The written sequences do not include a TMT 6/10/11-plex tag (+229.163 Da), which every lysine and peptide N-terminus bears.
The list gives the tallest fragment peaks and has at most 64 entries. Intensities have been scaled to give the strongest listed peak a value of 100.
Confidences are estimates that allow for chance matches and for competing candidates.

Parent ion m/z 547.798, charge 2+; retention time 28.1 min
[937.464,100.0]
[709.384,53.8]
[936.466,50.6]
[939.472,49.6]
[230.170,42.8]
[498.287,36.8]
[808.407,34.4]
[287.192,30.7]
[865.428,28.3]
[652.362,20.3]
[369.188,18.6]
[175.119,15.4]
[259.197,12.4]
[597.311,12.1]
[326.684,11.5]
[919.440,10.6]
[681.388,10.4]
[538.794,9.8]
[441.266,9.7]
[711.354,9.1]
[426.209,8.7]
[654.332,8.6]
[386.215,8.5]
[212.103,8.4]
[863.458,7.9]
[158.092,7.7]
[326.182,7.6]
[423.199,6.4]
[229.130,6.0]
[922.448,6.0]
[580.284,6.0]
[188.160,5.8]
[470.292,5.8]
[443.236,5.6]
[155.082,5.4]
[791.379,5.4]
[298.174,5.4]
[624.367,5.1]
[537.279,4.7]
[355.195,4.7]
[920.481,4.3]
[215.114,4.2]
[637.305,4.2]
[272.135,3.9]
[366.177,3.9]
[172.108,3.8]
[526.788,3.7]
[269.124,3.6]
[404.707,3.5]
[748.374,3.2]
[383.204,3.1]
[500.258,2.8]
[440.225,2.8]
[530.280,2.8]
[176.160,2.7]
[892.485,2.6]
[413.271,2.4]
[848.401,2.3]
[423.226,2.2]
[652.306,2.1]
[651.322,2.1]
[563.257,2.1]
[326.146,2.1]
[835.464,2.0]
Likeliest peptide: GPGGPGGPGGR
Match probability: 0.99
Modifications: only the fixed ones; Chemical formula: C43[13C]4H76N15[15N]O14; Calculated mass: 1093.5831 Da; Bond coverage: 9 of 10; Protein match: La costa (lcs, O61351); Location: 45-55; Neutral mass: 1093.581 Da; Residues the ladder does not order: P8-G9
Marked peaks: internal PG (155.08), y1-17 (158.09), y1 (175.12), internal PGG (212.10), y2-17 (215.11), whole tag (230.17), a1 (259.20), internal GGPG (269.12), y3-17 (272.14), b1 (287.19), internal PGGPG (366.18), y4-17 (369.19), y4 (386.22), y10^2+ (404.71), a3 (413.27), internal PGGPGG (423.20), y5-17 (426.21), b3 (441.27), y5 (443.24), a4 (470.29), b4 (498.29), y6 (500.26), parent-18^2+ (538.79), y7-17 (580.28), y7 (597.31), a6 (624.37), y8-17 (637.31), b6 (652.36), y8 (654.33), a7 (681.39), b7 (709.38), y9 (711.35), y10-17 (791.38), y10 (808.41), a9 (835.46), b9 (863.46), a10 (892.49), b10 (920.48)

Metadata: Sample organism: Drosophila melanogaster. Experimental condition: run type: fraction series; strain: w1118; material: thorax (skeletal muscle), male; mixed conditions: age 1 week and 8 weeks; fraction: 8. The digestion used trypsin. MS2 spectra: HCD, acquired on Orbitrap Fusion.